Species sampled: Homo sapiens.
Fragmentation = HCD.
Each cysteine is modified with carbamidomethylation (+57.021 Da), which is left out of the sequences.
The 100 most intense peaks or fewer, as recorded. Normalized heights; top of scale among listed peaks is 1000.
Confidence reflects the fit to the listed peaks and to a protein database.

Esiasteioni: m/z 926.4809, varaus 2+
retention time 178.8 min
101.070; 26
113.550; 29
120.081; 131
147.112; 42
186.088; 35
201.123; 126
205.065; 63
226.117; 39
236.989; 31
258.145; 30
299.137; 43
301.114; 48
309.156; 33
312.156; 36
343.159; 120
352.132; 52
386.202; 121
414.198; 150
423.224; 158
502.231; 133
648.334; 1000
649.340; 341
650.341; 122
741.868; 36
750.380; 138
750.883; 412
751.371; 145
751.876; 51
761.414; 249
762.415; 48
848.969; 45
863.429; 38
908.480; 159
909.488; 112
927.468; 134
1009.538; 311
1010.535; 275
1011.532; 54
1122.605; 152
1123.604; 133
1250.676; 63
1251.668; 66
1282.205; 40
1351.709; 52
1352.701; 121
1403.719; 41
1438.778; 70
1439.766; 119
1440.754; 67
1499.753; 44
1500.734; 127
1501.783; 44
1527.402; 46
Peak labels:
* 147.112 = y1
* 423.224 = y3
* 648.334 = y5
* 761.414 = y6
* 908.480 = y7
* 1009.538 = y8
* 1122.605 = y9
* 1250.676 = y10
* 1351.709 = y11
* 1438.778 = y12
* 343.159 = b4
* 414.198 = b5
* 201.123 = a2
* 258.145 = a3
* 386.202 = a5
* 186.088 = int GGA
* 226.117 = int PQ
* 502.231 = int PQFE
* 101.070 = imm(Q)
* 120.081 = imm(F)
* 649.340 = y5 M+1
* 650.341 = y5 M+2
* 762.415 = y6 M+1
* 909.488 = y7 M+1
* 1010.535 = y8 M+1
* 1011.532 = y8 M+2
* 1123.604 = y9 M+1
Matches:
1. DLGGASTQITFLPQFEK, confident
Modifications: none
Molecular formula: C84H130N20O27
Theoretical neutral mass: 1850.9414 Da
Mass error: +3.1 ppm
Bond coverage: 11 of 16
Protein: Nucleoside diphosphate phosphatase ENTPD5 (ENTPD5, O75356)
Taxon: Homo sapiens
Precursor neutral mass: 1850.947 Da
Order not fixed by the main ion series: D1-G4, P13-Q14, F15-E16